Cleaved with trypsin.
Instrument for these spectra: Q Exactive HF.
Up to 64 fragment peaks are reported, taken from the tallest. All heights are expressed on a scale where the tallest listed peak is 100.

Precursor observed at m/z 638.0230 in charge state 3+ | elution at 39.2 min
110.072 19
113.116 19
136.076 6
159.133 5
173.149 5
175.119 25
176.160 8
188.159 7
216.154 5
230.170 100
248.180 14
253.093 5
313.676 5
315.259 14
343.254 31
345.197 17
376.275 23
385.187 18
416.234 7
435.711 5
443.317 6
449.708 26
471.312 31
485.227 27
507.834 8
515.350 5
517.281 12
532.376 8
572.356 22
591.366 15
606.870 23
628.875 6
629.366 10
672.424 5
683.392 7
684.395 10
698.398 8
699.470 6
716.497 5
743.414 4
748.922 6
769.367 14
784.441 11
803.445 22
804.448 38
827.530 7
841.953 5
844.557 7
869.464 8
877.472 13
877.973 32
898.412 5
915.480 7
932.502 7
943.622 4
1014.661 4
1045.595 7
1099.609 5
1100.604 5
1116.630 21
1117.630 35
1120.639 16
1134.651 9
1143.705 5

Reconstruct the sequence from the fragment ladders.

The precursor at m/z 638.0230, charge 3+, has a neutral mass of 1911.047 Da.

y-ion ladder, read starting at the C-terminus, from H2O plus a proton (19.018):
y1 175.119: +156.101 = R
y2 532.376: +357.257 = K(+229.16)
y4 716.497: +184.121 = possibly A + L/I (order not shown)
y5 844.557: +128.060 = Q
y6 943.622: +99.065 = V
y7 1014.661: +71.039 = A
y8 1143.705: +129.044 = E
Last y ion to MH+: 768.35 = a gap (residues unknown)

Reading the b ions from the N-terminus, with a proton (1.007) as the start:
b1 345.197: +344.190 = D with the terminal +229.16
b2 416.234: +71.037 = A
b3 517.281: +101.047 = T
b5 769.367: +252.086 = possibly D + H (order not shown)
b6 898.412: +129.045 = E

Partial sequence: [+229.1629]-DAT[gap 252.086]EAVQ[gap 184.121]K[+229.1629]R.

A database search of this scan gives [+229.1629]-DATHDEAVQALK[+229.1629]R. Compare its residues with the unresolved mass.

Gap 252.086 -> HD (252.086)
Gap 184.121 -> AL (184.121)
Peptide mass: 1911.058 Da (calculated).

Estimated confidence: 99%
Assigned peaks:
- y1, 175.119
- y2, 532.376
- y4, 716.497
- y5, 844.557
- y6, 943.622
- y7, 1014.661
- y7++, 507.834
- y8, 1143.705
- y8++, 572.356
- y10++, 698.398
- y11++, 748.922
- y12++, 784.441
- b1, 345.197
- b2, 416.234
- b3, 517.281
- b5, 769.367
- b5++, 385.187
- b6, 898.412
- b6++, 449.708
- b7++, 485.227
- y2-NH3, 515.350
- y4-NH3, 699.470
- y5-NH3, 827.530
- imm H, 110.072
- tag ion, 230.170